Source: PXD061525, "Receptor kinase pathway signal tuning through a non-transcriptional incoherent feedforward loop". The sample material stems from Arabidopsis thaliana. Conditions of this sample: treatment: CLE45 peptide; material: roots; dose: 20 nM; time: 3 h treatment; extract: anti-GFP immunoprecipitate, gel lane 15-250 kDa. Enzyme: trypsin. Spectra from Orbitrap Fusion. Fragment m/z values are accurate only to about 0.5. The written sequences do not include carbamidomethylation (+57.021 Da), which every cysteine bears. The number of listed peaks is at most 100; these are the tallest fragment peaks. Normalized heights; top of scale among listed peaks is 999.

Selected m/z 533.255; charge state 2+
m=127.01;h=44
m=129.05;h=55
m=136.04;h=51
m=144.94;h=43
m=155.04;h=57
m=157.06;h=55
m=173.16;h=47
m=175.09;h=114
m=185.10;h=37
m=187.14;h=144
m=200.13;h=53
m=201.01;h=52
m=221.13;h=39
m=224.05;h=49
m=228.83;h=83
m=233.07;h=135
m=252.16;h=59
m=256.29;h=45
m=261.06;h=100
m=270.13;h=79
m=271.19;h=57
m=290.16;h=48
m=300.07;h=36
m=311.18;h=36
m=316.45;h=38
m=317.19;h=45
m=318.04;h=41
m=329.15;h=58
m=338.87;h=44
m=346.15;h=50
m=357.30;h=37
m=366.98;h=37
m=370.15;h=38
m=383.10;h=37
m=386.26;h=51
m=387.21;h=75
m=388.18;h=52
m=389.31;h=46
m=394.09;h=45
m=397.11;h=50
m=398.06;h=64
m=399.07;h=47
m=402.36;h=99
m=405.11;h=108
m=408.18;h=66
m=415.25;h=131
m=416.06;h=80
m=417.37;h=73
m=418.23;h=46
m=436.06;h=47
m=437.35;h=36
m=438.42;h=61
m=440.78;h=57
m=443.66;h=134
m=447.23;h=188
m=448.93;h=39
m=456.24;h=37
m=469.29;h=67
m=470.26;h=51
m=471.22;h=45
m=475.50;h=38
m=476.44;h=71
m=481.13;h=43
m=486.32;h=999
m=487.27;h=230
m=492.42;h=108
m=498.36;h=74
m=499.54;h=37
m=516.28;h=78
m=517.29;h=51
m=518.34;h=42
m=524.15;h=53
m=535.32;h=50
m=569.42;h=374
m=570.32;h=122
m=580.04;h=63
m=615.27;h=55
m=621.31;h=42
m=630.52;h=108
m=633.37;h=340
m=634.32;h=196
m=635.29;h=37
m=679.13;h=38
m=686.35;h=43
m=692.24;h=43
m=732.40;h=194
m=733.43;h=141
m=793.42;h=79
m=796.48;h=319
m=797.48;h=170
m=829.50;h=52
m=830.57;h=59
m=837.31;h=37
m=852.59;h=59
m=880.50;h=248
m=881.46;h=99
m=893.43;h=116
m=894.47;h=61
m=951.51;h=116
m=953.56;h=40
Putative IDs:
  DGPYM[Oxidation]PTLR: firm
Calculated monoisotopic mass: 1064.4961 Da
Matched intensity: 35%
Backbone bonds with an ion: 6 of 8
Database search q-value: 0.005
Fragment annotation: 175.09 (y1), 389.31 (y3), 486.32 (y4), 633.37 (y5), 796.48 (y6), 893.43 (y7), 447.23 (y7++), 173.16 (b2), 270.13 (b3), 469.29 (y4-NH3), 155.04 (b2-H2O), 252.16 (b3-H2O), 415.25 (b4-H2O), 136.04 (immonium Y), 487.27 (y4 isotope), 797.48 (y6 isotope), 894.47 (y7 isotope)